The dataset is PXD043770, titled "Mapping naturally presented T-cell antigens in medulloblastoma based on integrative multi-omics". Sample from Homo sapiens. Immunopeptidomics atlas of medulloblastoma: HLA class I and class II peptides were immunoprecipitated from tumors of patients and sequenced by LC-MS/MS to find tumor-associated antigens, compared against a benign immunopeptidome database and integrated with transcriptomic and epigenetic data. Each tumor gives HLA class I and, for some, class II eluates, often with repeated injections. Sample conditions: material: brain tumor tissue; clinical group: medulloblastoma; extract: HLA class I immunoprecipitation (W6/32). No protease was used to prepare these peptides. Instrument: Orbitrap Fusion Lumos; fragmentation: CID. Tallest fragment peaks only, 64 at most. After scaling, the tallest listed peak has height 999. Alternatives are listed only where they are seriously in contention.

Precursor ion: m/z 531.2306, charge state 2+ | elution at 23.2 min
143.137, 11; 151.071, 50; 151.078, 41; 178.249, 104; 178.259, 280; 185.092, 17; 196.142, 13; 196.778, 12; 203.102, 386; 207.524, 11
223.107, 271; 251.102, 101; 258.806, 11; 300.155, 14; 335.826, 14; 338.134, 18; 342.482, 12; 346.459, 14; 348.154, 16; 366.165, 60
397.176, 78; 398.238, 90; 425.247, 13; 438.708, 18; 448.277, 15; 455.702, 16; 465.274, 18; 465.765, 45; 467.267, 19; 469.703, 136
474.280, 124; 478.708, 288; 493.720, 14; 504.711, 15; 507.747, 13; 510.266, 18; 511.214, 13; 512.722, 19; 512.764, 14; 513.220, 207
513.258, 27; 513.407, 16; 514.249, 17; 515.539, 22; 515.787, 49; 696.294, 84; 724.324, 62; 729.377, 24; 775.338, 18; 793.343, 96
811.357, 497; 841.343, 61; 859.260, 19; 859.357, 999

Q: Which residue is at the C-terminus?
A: The residue is serine (S).

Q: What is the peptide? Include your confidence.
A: SYSSRDYPS, 0.99

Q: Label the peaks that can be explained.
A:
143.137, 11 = ?; 151.071, 50 = ?; 151.078, 41 = ?; 178.249, 104 = ?; 178.259, 280 = ?; 185.092, 17 = y_2-H2O+; 196.142, 13 = ?; 196.778, 12 = ?; 203.102, 386 = y_2+; 207.524, 11 = ?
223.107, 271 = a_2+; 251.102, 101 = b_2+; 258.806, 11 = ?; 300.155, 14 = ?; 335.826, 14 = ?; 338.134, 18 = b_3+; 342.482, 12 = ?; 346.459, 14 = ?; 348.154, 16 = y_3-H2O+; 366.165, 60 = y_3+
397.176, 78 = y_7-H2O++; 398.238, 90 = ?; 425.247, 13 = ?; 438.708, 18 = ?; 448.277, 15 = ?; 455.702, 16 = ?; 465.274, 18 = ?; 465.765, 45 = ?; 467.267, 19 = ?; 469.703, 136 = b_8-H2O++
474.280, 124 = ?; 478.708, 288 = b_8++; 493.720, 14 = ?; 504.711, 15 = ?; 507.747, 13 = ?; 510.266, 18 = ?; 511.214, 13 = ?; 512.722, 19 = ?; 512.764, 14 = ?; 513.220, 207 = ?
513.258, 27 = ?; 513.407, 16 = ?; 514.249, 17 = ?; 515.539, 22 = ?; 515.787, 49 = ?; 696.294, 84 = b_6+; 724.324, 62 = y_6+; 729.377, 24 = ?; 775.338, 18 = ?; 793.343, 96 = y_7-H2O+
811.357, 497 = y_7+; 841.343, 61 = b_7-H2O+; 859.260, 19 = ?; 859.357, 999 = b_7+